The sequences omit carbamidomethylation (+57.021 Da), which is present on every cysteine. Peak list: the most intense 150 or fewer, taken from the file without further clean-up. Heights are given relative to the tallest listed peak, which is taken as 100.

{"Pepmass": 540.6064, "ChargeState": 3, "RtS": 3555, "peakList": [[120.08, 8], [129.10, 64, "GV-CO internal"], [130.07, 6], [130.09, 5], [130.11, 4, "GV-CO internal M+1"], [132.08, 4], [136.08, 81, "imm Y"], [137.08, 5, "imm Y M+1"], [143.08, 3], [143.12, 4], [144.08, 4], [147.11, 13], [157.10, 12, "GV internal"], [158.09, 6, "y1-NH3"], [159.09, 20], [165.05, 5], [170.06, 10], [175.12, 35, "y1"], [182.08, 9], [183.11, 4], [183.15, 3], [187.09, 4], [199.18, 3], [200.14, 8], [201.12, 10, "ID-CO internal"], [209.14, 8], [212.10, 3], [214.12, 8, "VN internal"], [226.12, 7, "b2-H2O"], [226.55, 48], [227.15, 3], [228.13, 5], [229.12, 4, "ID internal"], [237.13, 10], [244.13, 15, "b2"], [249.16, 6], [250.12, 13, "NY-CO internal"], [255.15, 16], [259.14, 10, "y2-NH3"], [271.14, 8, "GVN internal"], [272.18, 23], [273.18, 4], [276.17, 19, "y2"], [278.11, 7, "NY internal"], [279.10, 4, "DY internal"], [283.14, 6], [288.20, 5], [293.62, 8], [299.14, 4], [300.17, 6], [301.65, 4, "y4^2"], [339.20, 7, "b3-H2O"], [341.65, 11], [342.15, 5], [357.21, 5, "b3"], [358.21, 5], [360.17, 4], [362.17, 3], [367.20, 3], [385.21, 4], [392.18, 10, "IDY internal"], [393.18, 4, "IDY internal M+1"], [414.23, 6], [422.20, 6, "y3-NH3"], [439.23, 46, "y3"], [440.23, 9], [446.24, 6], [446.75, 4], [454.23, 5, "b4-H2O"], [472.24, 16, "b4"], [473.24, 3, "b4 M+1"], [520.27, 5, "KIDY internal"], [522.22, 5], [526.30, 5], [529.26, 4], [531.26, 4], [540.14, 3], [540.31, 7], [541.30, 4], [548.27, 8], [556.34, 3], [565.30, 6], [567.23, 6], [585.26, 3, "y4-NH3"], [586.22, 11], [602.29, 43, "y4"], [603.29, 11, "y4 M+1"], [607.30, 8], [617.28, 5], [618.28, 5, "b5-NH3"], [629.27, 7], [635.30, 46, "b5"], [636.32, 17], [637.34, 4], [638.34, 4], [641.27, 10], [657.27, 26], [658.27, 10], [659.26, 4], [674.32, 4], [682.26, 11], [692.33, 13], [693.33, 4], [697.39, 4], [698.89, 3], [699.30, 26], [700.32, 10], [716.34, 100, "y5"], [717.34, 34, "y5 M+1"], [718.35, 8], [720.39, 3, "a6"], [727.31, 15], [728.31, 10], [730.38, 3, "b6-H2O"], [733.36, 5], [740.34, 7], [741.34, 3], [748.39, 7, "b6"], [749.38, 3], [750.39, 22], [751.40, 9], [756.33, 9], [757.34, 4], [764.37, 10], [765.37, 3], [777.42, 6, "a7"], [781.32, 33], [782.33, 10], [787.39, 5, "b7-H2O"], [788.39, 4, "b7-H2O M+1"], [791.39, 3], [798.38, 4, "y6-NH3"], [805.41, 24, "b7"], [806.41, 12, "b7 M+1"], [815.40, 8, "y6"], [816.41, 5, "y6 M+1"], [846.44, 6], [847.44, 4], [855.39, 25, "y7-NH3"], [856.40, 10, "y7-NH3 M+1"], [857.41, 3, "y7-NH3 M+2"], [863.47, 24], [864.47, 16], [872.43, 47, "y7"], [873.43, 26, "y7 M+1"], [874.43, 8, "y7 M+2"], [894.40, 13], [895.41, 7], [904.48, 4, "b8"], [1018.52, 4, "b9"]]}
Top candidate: DKIDYIGVNYYTR [0.99]
Mods: none
Formula: C74H110N18O23
Calculated mass: 1618.7991 Da
Share of listed intensity explained: 53%
Cleavages seen: 11 of 12
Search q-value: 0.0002
Protein: Beta-glucosidase/6-phospho-beta-glucosidase/beta-galactosidase (Ferpe_1843, H9UEF1)
Probably co-isolated: WLVDECMK, 2+, precursor 540.75. Ions: 147.11 y1, 300.17 b2, 567.23 y4, 682.26 y5, 781.32 y6, 894.40 y7

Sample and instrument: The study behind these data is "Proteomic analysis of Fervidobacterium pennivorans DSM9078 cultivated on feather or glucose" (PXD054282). The sample comes from Fervidobacterium pennivorans DSM 9078. Proteins were cut into peptides with trypsin. Measurements were performed with Orbitrap Exploris 480 as the instrument.